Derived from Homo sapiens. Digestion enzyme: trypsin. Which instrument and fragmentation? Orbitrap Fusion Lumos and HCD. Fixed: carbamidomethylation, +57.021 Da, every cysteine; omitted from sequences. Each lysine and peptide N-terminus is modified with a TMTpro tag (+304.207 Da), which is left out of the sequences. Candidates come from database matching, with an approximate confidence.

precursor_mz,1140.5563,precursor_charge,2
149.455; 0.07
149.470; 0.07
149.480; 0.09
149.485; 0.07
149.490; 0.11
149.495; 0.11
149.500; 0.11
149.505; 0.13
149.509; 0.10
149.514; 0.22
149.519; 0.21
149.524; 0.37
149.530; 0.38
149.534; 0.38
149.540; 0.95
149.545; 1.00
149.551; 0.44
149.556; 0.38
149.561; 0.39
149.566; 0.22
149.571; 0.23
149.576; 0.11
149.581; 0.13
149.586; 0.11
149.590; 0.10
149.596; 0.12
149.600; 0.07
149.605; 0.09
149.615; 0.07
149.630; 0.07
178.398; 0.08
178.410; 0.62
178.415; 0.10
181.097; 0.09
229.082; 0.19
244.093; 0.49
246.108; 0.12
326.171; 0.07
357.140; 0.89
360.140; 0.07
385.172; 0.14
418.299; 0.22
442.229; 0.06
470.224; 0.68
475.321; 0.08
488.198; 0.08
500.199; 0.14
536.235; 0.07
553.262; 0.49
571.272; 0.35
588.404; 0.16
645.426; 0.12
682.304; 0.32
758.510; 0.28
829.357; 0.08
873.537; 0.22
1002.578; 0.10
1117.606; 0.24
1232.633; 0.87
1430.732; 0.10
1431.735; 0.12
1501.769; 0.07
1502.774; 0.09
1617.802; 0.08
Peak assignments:
* 418.299 = b1
* 475.321 = b2
* 588.404 = b3
* 645.426 = b4
* 758.510 = b5
* 873.537 = b6
* 1002.578 = b7
* 1117.606 = b8
* 1232.633 = b9
* 1430.732 = b11
* 1431.735 = b11 M+1
* 1501.769 = b12
* 1502.774 = b12 M+1
Proposed peptides:
* LGLGIDEDDPTADDTSAAVT	secure, 99%
Modifications: only the fixed ones; Elemental formula: C89[13C]7H155N21[15N]2O40; Theoretical neutral mass: 2279.0977 Da; Error: +0.1 ppm; Bond coverage: 11 of 19; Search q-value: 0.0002; Termini: one end was not made by the enzyme